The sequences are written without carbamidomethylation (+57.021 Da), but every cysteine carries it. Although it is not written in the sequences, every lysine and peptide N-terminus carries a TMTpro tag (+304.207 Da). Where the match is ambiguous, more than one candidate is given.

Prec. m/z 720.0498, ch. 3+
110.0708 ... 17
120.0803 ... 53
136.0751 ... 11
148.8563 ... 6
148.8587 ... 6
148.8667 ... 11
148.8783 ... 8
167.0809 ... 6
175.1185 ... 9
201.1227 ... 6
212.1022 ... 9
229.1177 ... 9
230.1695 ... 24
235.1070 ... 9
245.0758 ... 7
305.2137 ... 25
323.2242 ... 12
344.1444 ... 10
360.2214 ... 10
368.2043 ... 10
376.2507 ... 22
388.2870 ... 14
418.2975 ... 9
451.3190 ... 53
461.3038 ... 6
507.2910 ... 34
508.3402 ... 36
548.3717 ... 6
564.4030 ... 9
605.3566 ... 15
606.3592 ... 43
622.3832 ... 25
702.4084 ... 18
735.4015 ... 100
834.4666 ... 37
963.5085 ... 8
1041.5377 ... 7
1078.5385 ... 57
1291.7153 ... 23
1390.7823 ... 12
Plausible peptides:
  AMVEVEDFVDPNGK, very high
Molecular formula: C83[13C]14H154N18[15N]4O30S
Calculated mass: 2157.1273 Da
Explained intensity: 73%
Bond coverage: 11 of 13
From protein: Golgi-specific brefeldin A-resistance guanine nucleotide exchange factor 1 (Gbf1, Q6DFZ1)
Position in protein: 1046-1059
Taxon: Mus musculus
Neutral mass: 2157.128 Da
Order taken from the database: F8-D10
Matched peaks: Imm-F (120.0803) | int. VE-CO (201.1227) | int. PN (212.1022) | int. VE (229.1177) | int. ED (245.0758) | whole tag (305.2137) | int. VED (344.1444) | y4++ (360.2214) | b1 (376.2507) | y1 (451.3190) | b2 (507.2910) | y2 (508.3402) | y3-NH3 (605.3566) | b3 (606.3592) | y3 (622.3832) | y4-NH3 (702.4084) | b4 (735.4015) | b5 (834.4666) | b6 (963.5085) | b7 (1078.5385)

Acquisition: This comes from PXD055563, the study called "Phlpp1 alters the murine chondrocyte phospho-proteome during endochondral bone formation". Material from Mus musculus was analysed. The sample: material: chondrocytes; extract: total protein (unenriched); fraction: 09. Digestion was done with trypsin. The experiment used Orbitrap Fusion Lumos as its mass spectrometer.